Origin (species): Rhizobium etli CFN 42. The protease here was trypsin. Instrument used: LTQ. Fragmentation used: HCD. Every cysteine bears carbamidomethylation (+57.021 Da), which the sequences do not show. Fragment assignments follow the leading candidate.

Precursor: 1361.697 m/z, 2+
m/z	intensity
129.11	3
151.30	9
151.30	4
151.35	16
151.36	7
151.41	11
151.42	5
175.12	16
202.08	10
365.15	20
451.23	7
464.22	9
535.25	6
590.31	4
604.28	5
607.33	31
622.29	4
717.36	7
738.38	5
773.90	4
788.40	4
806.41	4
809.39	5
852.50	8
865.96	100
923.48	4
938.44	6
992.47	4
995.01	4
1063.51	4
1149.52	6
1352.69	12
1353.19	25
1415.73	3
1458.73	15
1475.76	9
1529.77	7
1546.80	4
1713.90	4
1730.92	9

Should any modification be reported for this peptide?
No modification to report.

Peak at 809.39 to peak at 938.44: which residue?
Gap 129.05: glutamate (E), residue mass 129.04.

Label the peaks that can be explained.
175.12 -> y1, 202.08 -> b2, 365.15 -> b3, 451.23 -> y3, 464.22 -> b4, 535.25 -> b5, 590.31 -> y4-NH3, 604.28 -> b6-H2O, 607.33 -> y4, 622.29 -> b6, 717.36 -> b7-H2O, 738.38 -> y12(2+), 773.90 -> y13(2+), 788.40 -> b8-H2O, 806.41 -> b8, 809.39 -> y6, 865.96 -> y15(2+), 923.48 -> y16(2+), 938.44 -> y7, 992.47 -> b10, 1063.51 -> b11, 1149.52 -> y9-NH3, 1352.69 -> precursor-H2O(2+), 1353.19 -> precursor-NH3(2+), 1458.73 -> y12-NH3, 1475.76 -> y12, 1529.77 -> y13-NH3, 1546.80 -> y13, 1713.90 -> y15-NH3, 1730.92 -> y15

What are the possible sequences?
SNYVASIAADALAPLVVEESDRFER
Certainty: very strong

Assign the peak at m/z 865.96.
The peak at m/z 865.96 belongs to y15(2+), i.e. the last 15 residues (ALAPLVVEESDRFER), charge 2+.